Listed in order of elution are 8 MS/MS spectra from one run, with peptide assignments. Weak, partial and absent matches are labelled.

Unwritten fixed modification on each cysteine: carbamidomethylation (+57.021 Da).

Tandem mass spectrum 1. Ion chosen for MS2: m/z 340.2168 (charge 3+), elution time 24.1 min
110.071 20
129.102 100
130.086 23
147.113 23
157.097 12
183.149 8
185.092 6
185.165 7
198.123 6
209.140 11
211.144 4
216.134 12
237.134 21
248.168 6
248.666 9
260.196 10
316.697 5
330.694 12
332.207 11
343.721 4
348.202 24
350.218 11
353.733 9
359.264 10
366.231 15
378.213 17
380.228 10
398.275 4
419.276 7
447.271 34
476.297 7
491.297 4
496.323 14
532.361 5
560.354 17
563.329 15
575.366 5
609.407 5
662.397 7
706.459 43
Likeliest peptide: PSKPLHVIK (prob. 99%)
Monoisotopic mass: 1017.6335 Da; Explained intensity: 70%; Species: Homo sapiens; Stretches of unproven order: P1-S2
Marked peaks: 110.071 -> immonium H, 129.102 -> y1-H2O, 130.086 -> y1-NH3, 147.113 -> y1, 157.097 -> b3++, 185.092 -> b2, 248.666 -> y4++, 260.196 -> y2, 330.694 -> b6++, 348.202 -> int PLH, 350.218 -> int LHV, 353.733 -> y6++, 359.264 -> y3, 380.228 -> b7++, 447.271 -> int PLHV, 476.297 -> int KPLH, 496.323 -> y4, 560.354 -> int PLHVI, 609.407 -> y5, 706.459 -> y6

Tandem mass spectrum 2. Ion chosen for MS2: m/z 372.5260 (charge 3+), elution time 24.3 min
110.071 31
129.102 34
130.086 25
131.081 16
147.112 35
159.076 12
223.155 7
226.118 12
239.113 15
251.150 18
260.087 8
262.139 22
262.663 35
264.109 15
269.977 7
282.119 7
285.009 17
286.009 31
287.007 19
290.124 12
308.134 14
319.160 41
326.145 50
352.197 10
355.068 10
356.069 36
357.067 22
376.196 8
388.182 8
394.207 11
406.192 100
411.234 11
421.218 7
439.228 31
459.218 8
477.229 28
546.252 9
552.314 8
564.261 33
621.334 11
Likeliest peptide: STHLLSASGDK (prob. 99%)
Monoisotopic mass: 1114.5619 Da; Explained intensity: 71%; Species: Homo sapiens; Stretches of unproven order: S1-H3
Marked peaks: 110.071 -> immonium H, 129.102 -> y1-H2O, 130.086 -> y1-NH3, 131.081 -> int SA-CO, 147.112 -> y1, 159.076 -> int SA, 223.155 -> int HL-CO, 239.113 -> int TH, 251.150 -> int HL, 260.087 -> int SGD, 262.139 -> y2, 308.134 -> b3-H2O, 319.160 -> y3, 326.145 -> b3, 352.197 -> int THL, 388.182 -> y4-H2O, 406.192 -> y4, 411.234 -> a4, 421.218 -> b4-H2O, 439.228 -> b4, 459.218 -> y5-H2O, 477.229 -> y5, 546.252 -> y6-H2O, 552.314 -> b5, 564.261 -> y6, 621.334 -> b6-H2O

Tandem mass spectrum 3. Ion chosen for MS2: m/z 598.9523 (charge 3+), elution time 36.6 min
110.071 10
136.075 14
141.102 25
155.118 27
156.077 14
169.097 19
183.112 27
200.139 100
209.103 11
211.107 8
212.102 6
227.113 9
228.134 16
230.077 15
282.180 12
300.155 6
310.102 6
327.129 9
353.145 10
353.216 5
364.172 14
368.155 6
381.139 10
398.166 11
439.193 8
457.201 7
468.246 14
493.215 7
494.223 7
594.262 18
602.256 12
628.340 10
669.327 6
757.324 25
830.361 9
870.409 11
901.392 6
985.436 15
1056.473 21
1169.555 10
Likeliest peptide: NIDNPALADIYTEHAH as its M+1 isotope (prob. 90%)
Monoisotopic mass: 1792.8380 Da; Explained intensity: 79%; Species: Homo sapiens; Stretches of unproven order: N1-I2, D3-N4, P5-A6
Marked peaks: 110.071 -> immonium H, 136.075 -> immonium Y, 141.102 -> int PA-CO, 156.077 -> y1, 169.097 -> int PA, 200.139 -> a2, 209.103 -> y2-H2O, 211.107 -> b2-NH3, 212.102 -> int NP, 227.113 -> y2, 228.134 -> b2, 230.077 -> int DN, 282.180 -> int PAL, 300.155 -> int LAD, 327.129 -> int DNP, 353.216 -> int PALA, 364.172 -> y3, 368.155 -> int TEH, 398.166 -> int DNPA, 439.193 -> b4-H2O, 457.201 -> b4, 468.246 -> int PALAD, 493.215 -> y4, 594.262 -> y5, 669.327 -> y12++, 757.324 -> y6, 870.409 -> y7, 985.436 -> y8, 1056.473 -> y9, 1169.555 -> y10

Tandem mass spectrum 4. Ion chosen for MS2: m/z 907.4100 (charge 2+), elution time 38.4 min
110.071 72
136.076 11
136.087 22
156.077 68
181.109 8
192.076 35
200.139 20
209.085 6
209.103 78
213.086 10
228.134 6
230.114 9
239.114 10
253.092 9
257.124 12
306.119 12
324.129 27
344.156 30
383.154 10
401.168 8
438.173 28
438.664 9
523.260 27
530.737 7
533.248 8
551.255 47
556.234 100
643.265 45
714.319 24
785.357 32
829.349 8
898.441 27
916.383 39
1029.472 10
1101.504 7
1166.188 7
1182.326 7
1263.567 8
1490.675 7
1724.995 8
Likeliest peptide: AHDGGIYAISWSPDSTH (prob. 99%)
Monoisotopic mass: 1812.8067 Da; Explained intensity: 84%; Species: Homo sapiens; Stretches of unproven order: A1-H2, P13-D14
Marked peaks: 110.071 -> immonium H, 136.076 -> immonium Y, 156.077 -> y1, 181.109 -> a2, 209.103 -> b2, 213.086 -> int PD, 228.134 -> int GGI, 239.114 -> y2-H2O, 253.092 -> int HD, 257.124 -> y2, 306.119 -> b3-H2O, 324.129 -> b3, 344.156 -> y3, 401.168 -> int PDST, 438.173 -> b5, 523.260 -> a6, 533.248 -> b6-H2O, 551.255 -> b6, 556.234 -> y5, 643.265 -> y6, 714.319 -> b7, 785.357 -> b8, 829.349 -> y7, 898.441 -> b9, 916.383 -> y8, 1029.472 -> y9, 1263.567 -> y11, 1490.675 -> y14

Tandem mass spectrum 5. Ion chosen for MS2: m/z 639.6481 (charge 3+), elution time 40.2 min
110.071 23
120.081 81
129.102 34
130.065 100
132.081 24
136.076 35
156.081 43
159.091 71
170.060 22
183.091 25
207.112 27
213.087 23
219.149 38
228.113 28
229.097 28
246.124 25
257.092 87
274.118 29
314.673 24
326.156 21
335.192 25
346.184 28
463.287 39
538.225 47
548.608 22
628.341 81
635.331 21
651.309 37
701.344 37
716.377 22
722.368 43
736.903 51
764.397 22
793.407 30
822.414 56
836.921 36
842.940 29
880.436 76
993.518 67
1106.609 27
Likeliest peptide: WSPDSTHLLSASGDKTSK (prob. 99%)
Monoisotopic mass: 1915.9276 Da; Explained intensity: 42%; Species: Homo sapiens; Stretches of unproven order: W1-S2, P3-D4, S5-H7, G13-D14, T16-K18
Marked peaks: 110.071 -> immonium H, 129.102 -> y1-H2O, 159.091 -> immonium W, 246.124 -> a2, 274.118 -> b2, 335.192 -> y3, 463.287 -> y4, 538.225 -> int PDSTH, 635.331 -> y6, 651.309 -> int PDSTHL, 716.377 -> y14++, 722.368 -> y7, 793.407 -> y8, 822.414 -> y16++, 880.436 -> y9, 993.518 -> y10, 1106.609 -> y11

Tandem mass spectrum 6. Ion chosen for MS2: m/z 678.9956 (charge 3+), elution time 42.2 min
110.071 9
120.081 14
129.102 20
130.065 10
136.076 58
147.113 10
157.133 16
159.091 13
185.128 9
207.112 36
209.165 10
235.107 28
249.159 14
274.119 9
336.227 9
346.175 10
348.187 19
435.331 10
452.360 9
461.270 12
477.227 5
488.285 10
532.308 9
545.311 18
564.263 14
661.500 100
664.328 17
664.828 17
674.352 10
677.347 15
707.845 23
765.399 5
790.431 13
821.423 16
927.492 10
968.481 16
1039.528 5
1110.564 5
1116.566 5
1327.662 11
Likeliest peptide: YAISWSPDSTHLLSASGDK (prob. 99%)
Monoisotopic mass: 2033.9694 Da; Explained intensity: 54%; Species: Homo sapiens; Stretches of unproven order: Y1-A2, S4-W5, P7-T10, A15-D18
Marked peaks: 110.071 -> immonium H, 129.102 -> y1-H2O, 136.076 -> immonium Y, 147.113 -> y1, 157.133 -> int AI-CO, 159.091 -> immonium W, 185.128 -> int AI, 207.112 -> a2, 235.107 -> b2, 274.119 -> y6-NH3++, 348.187 -> b3, 477.227 -> y5, 564.263 -> y6, 664.328 -> y13++, 664.828 -> y13++ isotope, 677.347 -> y7, 707.845 -> y14++, 790.431 -> y8, 927.492 -> y9, 1327.662 -> y13

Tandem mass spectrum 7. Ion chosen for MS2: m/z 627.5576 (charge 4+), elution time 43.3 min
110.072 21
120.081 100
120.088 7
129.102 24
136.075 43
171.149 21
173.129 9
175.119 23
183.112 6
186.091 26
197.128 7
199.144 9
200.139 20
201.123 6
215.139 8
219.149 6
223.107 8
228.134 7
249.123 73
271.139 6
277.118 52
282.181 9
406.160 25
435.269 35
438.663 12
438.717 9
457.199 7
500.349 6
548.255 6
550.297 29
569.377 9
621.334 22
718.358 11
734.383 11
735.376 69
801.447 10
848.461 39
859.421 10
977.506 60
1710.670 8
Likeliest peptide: (carb)-DFYTSITRARFEELNADLFR (prob. 90%)
Monoisotopic mass: 2506.2241 Da; Explained intensity: 73%; Stretches of unproven order: D1-E12, L18-F19
Marked peaks: 120.081 -> immonium F, 136.075 -> immonium Y, 173.129 -> int SI-CO, 175.119 -> y1, 183.112 -> int SI-H2O, 197.128 -> int IT-H2O, 200.139 -> int LN-CO, 201.123 -> int SI, 215.139 -> int IT, 228.134 -> int LN, 249.123 -> int FE-CO, 277.118 -> int FE, 406.160 -> int FEE, 435.269 -> y3, 550.297 -> y4, 621.334 -> y5, 735.376 -> y6, 848.461 -> y7, 977.506 -> y8

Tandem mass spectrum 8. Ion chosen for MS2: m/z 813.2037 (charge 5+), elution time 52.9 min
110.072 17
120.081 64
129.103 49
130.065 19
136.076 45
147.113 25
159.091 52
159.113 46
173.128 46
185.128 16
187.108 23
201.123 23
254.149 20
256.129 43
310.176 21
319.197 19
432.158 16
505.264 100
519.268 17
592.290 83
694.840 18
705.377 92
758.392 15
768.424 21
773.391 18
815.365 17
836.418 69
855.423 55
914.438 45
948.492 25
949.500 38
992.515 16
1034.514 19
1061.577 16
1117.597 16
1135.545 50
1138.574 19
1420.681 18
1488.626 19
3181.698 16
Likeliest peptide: MLESMIKKPRPTRAEGSDVANAVLDGADCIMLSGETAK (prob. 60%); or something else (prob. 40%)
Marked peaks: 129.103 -> y1-H2O, 147.113 -> y1, 201.123 -> y2-NH3, 319.197 -> y3, 505.264 -> y5, 592.290 -> y6, 705.377 -> y7, 836.418 -> y8, 948.492 -> b17-NH3++, 949.500 -> y9

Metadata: In terms of species, the sample is from Homo sapiens. How were the ions fragmented? By HCD.